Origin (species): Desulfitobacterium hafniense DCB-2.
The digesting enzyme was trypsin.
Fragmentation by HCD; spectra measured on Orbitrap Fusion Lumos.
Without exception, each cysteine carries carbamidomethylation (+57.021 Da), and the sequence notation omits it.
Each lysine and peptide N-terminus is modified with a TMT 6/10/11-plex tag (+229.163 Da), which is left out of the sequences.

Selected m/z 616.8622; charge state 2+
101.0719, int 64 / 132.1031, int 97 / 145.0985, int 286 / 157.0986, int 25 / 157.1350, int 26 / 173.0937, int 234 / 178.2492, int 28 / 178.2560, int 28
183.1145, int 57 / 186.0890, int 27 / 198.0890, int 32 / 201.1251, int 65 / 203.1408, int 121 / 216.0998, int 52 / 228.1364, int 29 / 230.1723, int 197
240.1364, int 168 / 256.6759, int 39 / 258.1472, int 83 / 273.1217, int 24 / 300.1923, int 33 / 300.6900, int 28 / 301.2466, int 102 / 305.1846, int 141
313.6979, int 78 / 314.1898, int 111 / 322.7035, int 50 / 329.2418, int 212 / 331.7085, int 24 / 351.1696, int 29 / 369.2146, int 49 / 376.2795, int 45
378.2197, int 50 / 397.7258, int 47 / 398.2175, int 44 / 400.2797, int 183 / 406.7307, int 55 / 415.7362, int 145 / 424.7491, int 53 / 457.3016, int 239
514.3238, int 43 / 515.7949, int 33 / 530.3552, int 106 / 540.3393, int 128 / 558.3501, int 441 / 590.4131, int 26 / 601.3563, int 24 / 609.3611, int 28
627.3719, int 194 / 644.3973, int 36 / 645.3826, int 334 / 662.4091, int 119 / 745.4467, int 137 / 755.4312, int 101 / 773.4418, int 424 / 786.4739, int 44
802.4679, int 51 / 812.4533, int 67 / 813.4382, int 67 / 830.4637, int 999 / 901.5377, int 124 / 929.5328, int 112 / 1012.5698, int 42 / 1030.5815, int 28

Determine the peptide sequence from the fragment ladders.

Precursor m/z = 616.8622, charge = 2+, neutral mass = 1231.710 Da.

Reading the b ions from the N-terminus, with a proton (1.007) as the start:
b1 329.2418: +328.2345 = V with the terminal +229.16
b2 400.2797: +71.0379 = A
b3 457.3016: +57.0219 = G
b4 558.3501: +101.0485 = T
b5 645.3826: +87.0325 = S
b6 773.4418: +128.0592 = Q
b7 830.4637: +57.0219 = G
b8 929.5328: +99.0691 = V
b9 1030.5815: +101.0487 = T
Last b -> MH+ - H2O (whole peptide): 184.13 = possibly A + L/I (order not shown)

What the steps support is VAGTSQGVT<184.13>; they leave the rest open.

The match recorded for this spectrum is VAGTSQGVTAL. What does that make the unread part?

Gap 184.13 -> AL (184.121)
The peptide's calculated mass is 1231.698 Da.

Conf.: 0.99
Assigned peaks: 101.0719 [immonium Q] | 132.1031 [y1] | 145.0985 [int TA-CO] | 157.0986 [int GV] | 173.0937 [int TA] | 183.1145 [int VT-H2O] | 186.0890 [int QG] | 198.0890 [int SQ-H2O] | 201.1251 [int VT] | 203.1408 [y2] | 216.0998 [int SQ] | 230.1723 [intact tag] | 240.1364 [int GVT-H2O] | 258.1472 [int GVT] | 273.1217 [int SQG] | 301.2466 [a1] | 329.2418 [b1] | 400.2797 [b2] | 457.3016 [b3] | 530.3552 [a4] | 540.3393 [b4-H2O] | 558.3501 [b4] | 627.3719 [b5-H2O] | 645.3826 [b5] | 745.4467 [a6] | 755.4312 [b6-H2O] | 773.4418 [b6] | 802.4679 [a7] | 812.4533 [b7-H2O] | 813.4382 [b7-NH3] | 830.4637 [b7] | 901.5377 [a8] | 929.5328 [b8] | 1012.5698 [b9-H2O] | 1030.5815 [b9]